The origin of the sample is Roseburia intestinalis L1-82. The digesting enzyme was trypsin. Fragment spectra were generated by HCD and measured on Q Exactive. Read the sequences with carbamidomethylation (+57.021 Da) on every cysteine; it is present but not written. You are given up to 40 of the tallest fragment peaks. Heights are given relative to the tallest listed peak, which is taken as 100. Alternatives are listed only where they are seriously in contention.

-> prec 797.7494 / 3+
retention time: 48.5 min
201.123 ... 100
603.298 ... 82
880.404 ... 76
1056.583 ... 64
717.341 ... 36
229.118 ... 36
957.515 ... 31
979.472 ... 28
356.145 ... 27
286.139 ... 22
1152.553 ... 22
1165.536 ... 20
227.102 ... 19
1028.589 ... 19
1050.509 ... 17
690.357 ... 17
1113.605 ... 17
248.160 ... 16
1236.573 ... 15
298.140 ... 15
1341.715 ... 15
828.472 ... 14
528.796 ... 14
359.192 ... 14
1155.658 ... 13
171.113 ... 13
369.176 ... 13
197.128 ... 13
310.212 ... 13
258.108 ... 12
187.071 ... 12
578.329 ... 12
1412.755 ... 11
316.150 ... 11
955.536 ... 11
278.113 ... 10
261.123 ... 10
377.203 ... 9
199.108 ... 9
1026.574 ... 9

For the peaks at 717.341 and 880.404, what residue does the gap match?
That is a gap of 163.063, so it matches tyrosine (Y) (residue mass 163.063).

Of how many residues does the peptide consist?
22 residues.

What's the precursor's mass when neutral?
With 1.00728 as the proton mass, (m/z − 1.00728) × 3 = 2390.226 Da.

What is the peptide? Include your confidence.
DLSAFRPGLVVADAVYNPEETK
Match confidence: 0.99

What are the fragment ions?
int(GL) at 171.11, int(AD) at 187.07, int(PE-CO) at 199.11, a2 at 201.12, int(PE) at 227.10, b2 at 229.12, y2 at 248.16, int(ADA) at 258.11, int(YN) at 278.11, int(VAD) at 286.14, b3-H2O at 298.14, b3 at 316.15, int(PEE) at 356.15, y3-H2O at 359.19, b4-H2O at 369.18, y3 at 377.20, b10^2 at 528.80, b11^2 at 578.33, y5 at 603.30, b6 at 690.36, y6 at 717.34, y7 at 880.40, b9 at 957.52, y8 at 979.47, a10 at 1028.59, y9 at 1050.51, b10 at 1056.58, b11 at 1155.66, y10 at 1165.54, y11 at 1236.57, b13 at 1341.72, b14 at 1412.76

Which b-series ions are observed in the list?
b2, b3, b6, b9, b10, b11, b13 and b14.

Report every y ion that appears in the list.
y2, y3, y5, y6, y7, y8, y9, y10 and y11.

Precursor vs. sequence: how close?
The calculated value is m/z 797.7445, and the resulting error is +6.1 ppm.

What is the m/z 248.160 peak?
The m/z 248.160 peak is y2, meaning the last 2 residues (TK), charge 1+.